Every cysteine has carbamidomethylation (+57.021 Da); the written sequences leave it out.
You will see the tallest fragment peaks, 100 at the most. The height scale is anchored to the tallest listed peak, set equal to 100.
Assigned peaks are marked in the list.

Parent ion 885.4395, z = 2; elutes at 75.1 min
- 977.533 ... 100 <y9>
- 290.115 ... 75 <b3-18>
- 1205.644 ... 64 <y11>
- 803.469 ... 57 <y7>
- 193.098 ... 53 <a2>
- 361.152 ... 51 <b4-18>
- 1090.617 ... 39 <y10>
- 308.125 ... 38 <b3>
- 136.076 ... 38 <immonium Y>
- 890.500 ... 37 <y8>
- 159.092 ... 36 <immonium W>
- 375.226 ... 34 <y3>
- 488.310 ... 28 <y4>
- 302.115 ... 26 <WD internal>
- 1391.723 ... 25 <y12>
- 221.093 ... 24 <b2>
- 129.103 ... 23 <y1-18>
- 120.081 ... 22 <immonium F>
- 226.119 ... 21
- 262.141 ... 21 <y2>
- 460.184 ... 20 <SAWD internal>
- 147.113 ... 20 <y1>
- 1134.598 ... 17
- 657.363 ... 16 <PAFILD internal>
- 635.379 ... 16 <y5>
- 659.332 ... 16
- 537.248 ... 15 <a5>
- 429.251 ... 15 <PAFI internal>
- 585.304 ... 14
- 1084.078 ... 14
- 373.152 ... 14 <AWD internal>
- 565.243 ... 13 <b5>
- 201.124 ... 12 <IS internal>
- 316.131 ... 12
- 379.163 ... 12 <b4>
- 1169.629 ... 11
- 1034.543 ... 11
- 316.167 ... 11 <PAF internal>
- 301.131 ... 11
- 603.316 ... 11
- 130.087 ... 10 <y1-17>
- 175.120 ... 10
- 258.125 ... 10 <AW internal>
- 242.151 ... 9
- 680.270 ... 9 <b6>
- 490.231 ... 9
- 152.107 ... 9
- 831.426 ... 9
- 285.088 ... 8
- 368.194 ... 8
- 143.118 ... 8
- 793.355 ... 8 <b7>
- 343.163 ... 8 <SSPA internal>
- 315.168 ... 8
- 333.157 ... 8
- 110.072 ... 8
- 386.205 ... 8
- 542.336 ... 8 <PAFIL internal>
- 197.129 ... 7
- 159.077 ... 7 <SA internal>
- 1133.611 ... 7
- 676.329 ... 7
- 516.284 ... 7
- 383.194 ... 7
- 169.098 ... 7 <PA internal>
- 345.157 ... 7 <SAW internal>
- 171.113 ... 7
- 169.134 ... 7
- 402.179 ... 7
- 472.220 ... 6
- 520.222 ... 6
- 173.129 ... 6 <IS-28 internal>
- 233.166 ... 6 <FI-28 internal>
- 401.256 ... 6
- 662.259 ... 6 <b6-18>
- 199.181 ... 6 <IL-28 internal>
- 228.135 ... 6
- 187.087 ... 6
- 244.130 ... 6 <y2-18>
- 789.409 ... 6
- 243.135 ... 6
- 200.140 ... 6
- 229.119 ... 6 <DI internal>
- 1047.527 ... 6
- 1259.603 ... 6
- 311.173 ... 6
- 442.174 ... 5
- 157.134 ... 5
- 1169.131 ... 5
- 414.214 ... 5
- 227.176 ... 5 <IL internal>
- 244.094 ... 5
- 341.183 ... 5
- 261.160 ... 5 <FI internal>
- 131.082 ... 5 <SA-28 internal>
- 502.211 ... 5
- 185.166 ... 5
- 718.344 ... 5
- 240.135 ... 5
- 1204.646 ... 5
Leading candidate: GYSAWDISSPAFILDK
Estimated confidence: near certain
PTMs: none
Formula: C83H120N18O25
Precursor error: -1.6 ppm
Bonds covered: 13 of 15
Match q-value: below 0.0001
Order not fixed by the main ion series: G1-Y2, P10-A11

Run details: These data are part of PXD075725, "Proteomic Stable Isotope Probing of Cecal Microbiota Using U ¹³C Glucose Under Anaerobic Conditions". Sample conditions: organism: mouse cecal microbiota; treatment: 100% U-13C glucose labelling; medium: deoxygenated M9 medium with 0.3 g/L sodium thioglycolate; setting: anaerobic incubation. For digestion, trypsin was used. The instrument was Orbitrap Fusion Lumos, and the fragmentation method was HCD.